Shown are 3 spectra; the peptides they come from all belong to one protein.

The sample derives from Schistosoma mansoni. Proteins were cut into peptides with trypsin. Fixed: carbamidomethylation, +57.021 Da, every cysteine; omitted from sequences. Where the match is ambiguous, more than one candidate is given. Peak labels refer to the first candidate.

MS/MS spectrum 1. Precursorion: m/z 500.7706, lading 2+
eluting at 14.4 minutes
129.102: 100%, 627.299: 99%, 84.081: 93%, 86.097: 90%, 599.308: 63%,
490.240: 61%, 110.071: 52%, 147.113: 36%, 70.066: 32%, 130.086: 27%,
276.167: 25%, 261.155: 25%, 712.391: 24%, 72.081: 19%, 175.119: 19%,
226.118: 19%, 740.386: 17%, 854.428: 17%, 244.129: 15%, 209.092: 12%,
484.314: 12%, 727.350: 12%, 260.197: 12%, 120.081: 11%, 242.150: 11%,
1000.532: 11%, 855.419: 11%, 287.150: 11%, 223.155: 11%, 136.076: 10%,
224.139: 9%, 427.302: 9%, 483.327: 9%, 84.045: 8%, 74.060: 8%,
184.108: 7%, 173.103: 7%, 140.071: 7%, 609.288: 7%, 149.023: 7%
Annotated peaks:
  147.113 y1 +K
  261.155 y2 +N
  490.240 b4
  627.299 b5 +H
  740.386 b6 +L
  854.428 b7 +N
  129.102 y1-H2O
  130.086 y1-NH3
  244.129 y2-NH3
  287.150 b2-NH3
  609.288 b5-H2O
  599.308 a5
  712.391 a6
  1000.532 precursor
  84.081 imm. K-NH3
  86.097 imm. L/I
  110.071 imm. H
  120.081 imm. F
Likeliest peptide: FRADHLNK [99%]

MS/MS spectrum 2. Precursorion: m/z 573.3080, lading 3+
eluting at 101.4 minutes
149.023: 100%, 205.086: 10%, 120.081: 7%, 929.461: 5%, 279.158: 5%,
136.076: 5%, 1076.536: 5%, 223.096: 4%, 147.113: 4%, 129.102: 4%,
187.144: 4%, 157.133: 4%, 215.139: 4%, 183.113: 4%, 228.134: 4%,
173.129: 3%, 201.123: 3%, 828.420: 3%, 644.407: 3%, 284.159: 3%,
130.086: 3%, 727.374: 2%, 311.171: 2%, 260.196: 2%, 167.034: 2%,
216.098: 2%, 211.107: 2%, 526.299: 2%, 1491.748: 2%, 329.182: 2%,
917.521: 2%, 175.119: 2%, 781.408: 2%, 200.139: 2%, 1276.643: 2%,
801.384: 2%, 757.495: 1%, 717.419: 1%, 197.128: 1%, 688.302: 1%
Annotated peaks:
  147.113 y1 +K
  526.299 y4 +HIE
  727.374 y6 +SN
  828.420 y7 +T
  929.461 y8 +T
  1076.536 y9 +F
  1276.643 y11 +SL
  228.134 b2 +LN
  329.182 b3 +T
  129.102 y1-H2O
  130.086 y1-NH3
  211.107 b2-NH3
  311.171 b3-H2O
  200.139 a2
  120.081 imm. F
Likeliest peptide: LNTLSLFTTSNHIEK [99%]

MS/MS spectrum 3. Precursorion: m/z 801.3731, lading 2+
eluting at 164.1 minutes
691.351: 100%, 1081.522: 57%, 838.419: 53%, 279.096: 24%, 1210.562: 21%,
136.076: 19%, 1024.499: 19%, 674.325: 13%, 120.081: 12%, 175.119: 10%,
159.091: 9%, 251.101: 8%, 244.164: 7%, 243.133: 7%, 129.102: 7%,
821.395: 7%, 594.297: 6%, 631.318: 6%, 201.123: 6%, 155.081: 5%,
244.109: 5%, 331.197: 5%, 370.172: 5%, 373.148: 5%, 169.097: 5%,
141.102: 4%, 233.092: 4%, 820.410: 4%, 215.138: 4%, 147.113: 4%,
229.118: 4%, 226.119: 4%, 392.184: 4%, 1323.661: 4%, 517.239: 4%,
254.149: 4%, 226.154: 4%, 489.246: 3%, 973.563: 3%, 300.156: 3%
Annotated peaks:
  175.119 y1 +R
  594.297 y6
  691.351 y7 +P
  838.419 y8 +F
  1024.499 y9 +W
  1081.522 y10 +G
  1210.562 y11 +E
  279.096 b2 +YD
  392.184 b3 +L
  674.325 y7-NH3
  820.410 y8-H2O
  821.395 y8-NH3
  251.101 a2
  155.081 internal PG
  201.123 internal DL-CO
  215.138 internal LE-CO
  229.118 internal DL
  243.133 internal LE
  244.109 internal GW
  300.156 internal LEG
  370.172 internal PGSGA
  373.148 internal EGW
  517.239 internal PGSGAF
  120.081 imm. F
  136.076 imm. Y
  159.091 imm. W
Likeliest peptide: YDLEGWFPGSGAFR [99%]

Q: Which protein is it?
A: serine--tRNA ligase (G4VIZ9).

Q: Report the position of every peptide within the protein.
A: FRADHLNK (48-55), YDLEGWFPGSGAFR (386-399), LNTLSLFTTSNHIEK (547-561).

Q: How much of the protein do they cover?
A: 37 of 619 residues; coverage 6%.